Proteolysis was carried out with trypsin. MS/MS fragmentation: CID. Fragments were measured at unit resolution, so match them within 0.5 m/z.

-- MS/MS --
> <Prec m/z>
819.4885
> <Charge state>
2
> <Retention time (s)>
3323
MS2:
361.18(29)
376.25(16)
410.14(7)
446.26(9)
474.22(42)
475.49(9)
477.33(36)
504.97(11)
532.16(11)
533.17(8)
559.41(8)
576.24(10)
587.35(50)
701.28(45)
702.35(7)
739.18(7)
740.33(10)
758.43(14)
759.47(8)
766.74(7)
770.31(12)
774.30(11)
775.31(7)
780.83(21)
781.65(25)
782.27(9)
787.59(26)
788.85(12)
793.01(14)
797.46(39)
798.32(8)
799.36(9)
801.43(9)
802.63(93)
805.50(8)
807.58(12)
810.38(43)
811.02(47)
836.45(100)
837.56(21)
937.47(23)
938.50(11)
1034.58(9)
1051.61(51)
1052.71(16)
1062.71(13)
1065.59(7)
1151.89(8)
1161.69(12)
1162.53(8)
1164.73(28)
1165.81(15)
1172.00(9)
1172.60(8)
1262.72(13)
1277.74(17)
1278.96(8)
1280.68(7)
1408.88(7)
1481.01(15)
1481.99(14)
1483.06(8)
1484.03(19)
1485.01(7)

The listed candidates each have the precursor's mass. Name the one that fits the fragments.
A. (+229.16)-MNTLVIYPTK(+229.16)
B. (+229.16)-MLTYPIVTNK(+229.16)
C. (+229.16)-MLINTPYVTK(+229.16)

Answer: C ((+229.16)-MLINTPYVTK(+229.16)).

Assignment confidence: confident, 99%
Marked peaks: b1 (361.18) | y1 (376.25) | a2 (446.26) | b2 (474.22) | y2 (477.33) | y3 (576.24) | b3 (587.35) | b4 (701.28) | b4 isotope (702.35) | b5 (802.63) | prec-H2O^2 (810.38) | y5 (836.45) | y5 isotope (837.56) | y6 (937.47) | y6 isotope (938.50) | y7-NH3 or a7 (1034.58) | y7 (1051.61) | y7 isotope (1052.71) | b8 (1161.69) | b8 isotope (1162.53) | y8 (1164.73) | y8 isotope (1165.81) | b9 (1262.72) | y9 (1277.74)